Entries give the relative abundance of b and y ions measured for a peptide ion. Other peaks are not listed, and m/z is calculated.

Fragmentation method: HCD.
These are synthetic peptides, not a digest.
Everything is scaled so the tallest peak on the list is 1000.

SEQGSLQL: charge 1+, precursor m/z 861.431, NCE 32
> 217.08: 813 (b2)
> 260.16: 1000 (y2)
> 345.14: 932 (b3)
> 373.24: 322 (y3)
> 402.16: 881 (b4)
> 489.19: 966 (b5)
> 602.28: 780 (b6)
> 730.34: 339 (b7)

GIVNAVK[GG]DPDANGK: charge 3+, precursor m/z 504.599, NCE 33
> 147.11: 40 (y1)
> 171.11: 270 (b2)
> 204.13: 90 (y2)
> 270.18: 60 (b3)
> 301.15: 270 (y6(2+))
> 318.18: 100 (y3)
> 384.22: 50 (b4)
> 389.21: 180 (y4)
> 455.26: 40 (b5)
> 479.73: 180 (y8(2+))
> 504.24: 170 (y5)
> 529.27: 190 (y9(2+))
> 564.79: 100 (y10(2+))
> 601.29: 1000 (y6)
> 621.81: 50 (y11(2+))
> 671.34: 30 (y12(2+))
> 716.32: 410 (y7)
> 958.46: 340 (y8)
> 1057.53: 100 (y9)
> 1128.56: 60 (y10)

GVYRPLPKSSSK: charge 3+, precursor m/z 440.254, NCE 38
> 147.11: 370 (y1)
> 157.10: 260 (b2)
> 234.14: 490 (y2)
> 238.63: 310 (b4(2+))
> 287.16: 320 (b5(2+))
> 317.18: 160 (y6(2+))
> 321.18: 450 (y3)
> 343.70: 40 (b6(2+))
> 392.23: 30 (b7(2+))
> 408.21: 1000 (y4)
> 422.25: 50 (y8(2+))
> 476.26: 830 (b4)
> 499.79: 60 (b9(2+))
> 500.30: 90 (y9(2+))
> 536.30: 420 (y5)
> 543.31: 30 (b10(2+))
> 573.31: 250 (b5)
> 581.83: 480 (y10(2+))
> 631.37: 20 (y11(2+))
> 633.36: 710 (y6)
> 686.40: 870 (b6)
> 746.44: 40 (y7)
> 783.45: 20 (b7)
> 843.49: 180 (y8)
> 911.55: 90 (b8)

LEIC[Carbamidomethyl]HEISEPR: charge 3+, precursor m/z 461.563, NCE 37
> 175.12: 150 (y1)
> 243.13: 150 (b2)
> 272.17: 1000 (y2)
> 401.21: 20 (y3)
> 434.22: 190 (y7(2+))
> 488.25: 240 (y4)
> 514.23: 110 (y8(2+))
> 570.78: 20 (y9(2+))
> 601.33: 340 (y5)
> 635.30: 10 (y10(2+))
> 653.31: 20 (b5)
> 730.37: 430 (y6)
> 782.35: 20 (b6)
> 867.43: 250 (y7)
> 1027.46: 80 (y8)

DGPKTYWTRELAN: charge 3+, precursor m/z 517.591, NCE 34
> 133.06: 1000 (y1)
> 159.09: 250 (imm W)
> 173.06: 20 (b2)
> 204.10: 100 (y2)
> 270.11: 20 (b3)
> 398.20: 40 (b4)
> 499.25: 80 (b5)
> 553.27: 60 (b9(2+))
> 602.33: 40 (y5)
> 617.80: 310 (b10(2+))
> 662.31: 90 (b6)
> 674.34: 270 (b11(2+))
> 703.37: 90 (y6)
> 709.86: 210 (b12(2+))
> 889.45: 10 (y7)

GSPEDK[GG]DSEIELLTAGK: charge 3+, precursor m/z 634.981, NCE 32
> 145.06: 250 (b2)
> 147.11: 130 (y1)
> 204.13: 430 (y2)
> 245.16: 10 (y5(2+))
> 275.17: 510 (y3)
> 301.70: 10 (y6(2+))
> 371.16: 20 (b4)
> 376.22: 950 (y4)
> 422.76: 40 (y8(2+))
> 486.18: 10 (b5)
> 489.30: 680 (y5)
> 602.39: 790 (y6)
> 709.38: 30 (y12(2+))
> 728.32: 30 (b6)
> 731.43: 1000 (y7)
> 766.89: 20 (y13(2+))
> 843.35: 20 (b7)
> 844.51: 360 (y8)
> 879.94: 110 (y15(2+))
> 973.56: 80 (y9)
> 1059.42: 100 (b9)
> 1172.51: 20 (b10)
> 1175.62: 60 (y11)

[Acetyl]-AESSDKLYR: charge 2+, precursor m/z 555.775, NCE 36
> 175.12: 510 (y1)
> 243.10: 500 (b2)
> 290.18: 120 (y4(2+))
> 330.13: 100 (b3)
> 338.18: 400 (y2)
> 347.70: 80 (y5(2+))
> 391.21: 270 (y6(2+))
> 434.73: 700 (y7(2+))
> 451.27: 580 (y3)
> 499.25: 340 (y8(2+))
> 579.36: 840 (y4)
> 694.39: 550 (y5)
> 773.37: 30 (b7)
> 781.42: 760 (y6)
> 868.45: 1000 (y7)
> 936.43: 20 (b8)
> 997.49: 250 (y8)